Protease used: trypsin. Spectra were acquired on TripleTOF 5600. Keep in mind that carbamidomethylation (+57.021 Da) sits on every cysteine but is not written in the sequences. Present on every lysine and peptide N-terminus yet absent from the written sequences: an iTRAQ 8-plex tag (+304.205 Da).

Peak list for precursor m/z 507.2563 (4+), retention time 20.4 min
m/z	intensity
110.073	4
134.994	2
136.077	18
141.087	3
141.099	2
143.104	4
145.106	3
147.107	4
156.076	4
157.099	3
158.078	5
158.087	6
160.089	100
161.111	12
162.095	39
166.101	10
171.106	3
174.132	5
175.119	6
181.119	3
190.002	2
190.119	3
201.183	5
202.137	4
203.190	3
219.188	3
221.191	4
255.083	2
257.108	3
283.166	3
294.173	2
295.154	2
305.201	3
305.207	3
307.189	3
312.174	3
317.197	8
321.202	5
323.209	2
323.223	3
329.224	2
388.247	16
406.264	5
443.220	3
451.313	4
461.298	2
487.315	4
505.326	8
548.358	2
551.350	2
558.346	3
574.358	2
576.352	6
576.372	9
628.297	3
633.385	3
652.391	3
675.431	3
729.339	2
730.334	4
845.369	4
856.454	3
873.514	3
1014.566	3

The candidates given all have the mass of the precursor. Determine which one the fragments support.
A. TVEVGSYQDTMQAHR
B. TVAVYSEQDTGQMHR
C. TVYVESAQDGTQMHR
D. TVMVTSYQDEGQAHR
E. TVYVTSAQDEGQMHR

Best fit: B

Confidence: 0.99
Ions assigned:
ion	m/z
immonium Y	136.077
b3	576.372
b2	505.326
y1	175.119
b1	406.264
b2-H2O	487.315
immonium H	110.073
y5	628.297
y2	312.174
b4	675.431
y3	443.220
b3-H2O	558.346
y6	729.339
y2-NH3	295.154